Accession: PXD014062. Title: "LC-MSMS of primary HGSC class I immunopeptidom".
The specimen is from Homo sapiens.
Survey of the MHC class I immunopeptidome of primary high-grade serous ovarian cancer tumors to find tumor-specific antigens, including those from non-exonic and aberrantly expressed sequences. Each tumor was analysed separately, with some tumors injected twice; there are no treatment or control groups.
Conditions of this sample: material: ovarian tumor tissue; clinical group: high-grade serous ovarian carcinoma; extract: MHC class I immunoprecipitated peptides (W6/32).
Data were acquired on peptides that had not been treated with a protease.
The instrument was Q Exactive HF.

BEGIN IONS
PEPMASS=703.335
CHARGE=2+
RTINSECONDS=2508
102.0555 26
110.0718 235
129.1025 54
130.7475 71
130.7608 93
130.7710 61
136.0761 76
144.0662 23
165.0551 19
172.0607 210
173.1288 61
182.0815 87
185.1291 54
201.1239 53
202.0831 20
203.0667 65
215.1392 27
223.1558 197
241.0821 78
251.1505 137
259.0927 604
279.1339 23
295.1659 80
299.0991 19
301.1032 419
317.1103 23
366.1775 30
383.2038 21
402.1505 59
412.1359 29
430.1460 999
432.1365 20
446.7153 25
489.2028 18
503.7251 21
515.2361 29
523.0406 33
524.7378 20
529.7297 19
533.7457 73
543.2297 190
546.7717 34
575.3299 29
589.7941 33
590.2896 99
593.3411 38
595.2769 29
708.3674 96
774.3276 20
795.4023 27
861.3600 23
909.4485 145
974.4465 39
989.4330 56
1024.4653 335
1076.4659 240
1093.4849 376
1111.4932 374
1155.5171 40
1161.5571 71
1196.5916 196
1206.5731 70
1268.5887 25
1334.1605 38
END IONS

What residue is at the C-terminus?
It is tyrosine (Y).

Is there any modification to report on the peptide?
Nope.

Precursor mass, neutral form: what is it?
It is 1404.655 Da, since (m/z − 1.00728) × 2 gives that value.

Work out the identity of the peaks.
| m/z | ion |
|---|---|
| 182.0815 | y1 +Y |
| 295.1659 | y2 +L |
| 1155.5171 | y10 |
| 251.1505 | b2 +HI |
| 366.1775 | b3 +D |
| 593.3411 | b5 +KV |
| 708.3674 | b6 +D |
| 795.4023 | b7 +S |
| 909.4485 | b8 +N |
| 1024.4653 | b9 +D |
| 1111.4932 | b10 +S |
| 575.3299 | b5-H2O |
| 446.7153 | b8-NH3 2+ |
| 1093.4849 | b10-H2O |
| 1206.5731 | b11-H2O |
| 223.1558 | a2 |
| 299.0991 | DSN-H2O internal |
| 317.1103 | DSN internal |
| 432.1365 | DSND internal |
| 110.0718 | immonium H |
| 136.0761 | immonium Y |

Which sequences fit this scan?
1. HIDKVDSNDSLY (confident)

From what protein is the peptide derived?
VPS35 endosomal protein-sorting factor-like (VPS35L, Q7Z3J2), residues 839 to 850.

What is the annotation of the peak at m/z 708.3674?
Assignment for m/z 708.3674: b6, i.e. the first 6 residues (HIDKVD), charge 1+.

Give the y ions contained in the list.
y1, y2 and y10.

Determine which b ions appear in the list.
b2, b3, b5, b6, b7, b8, b9 and b10.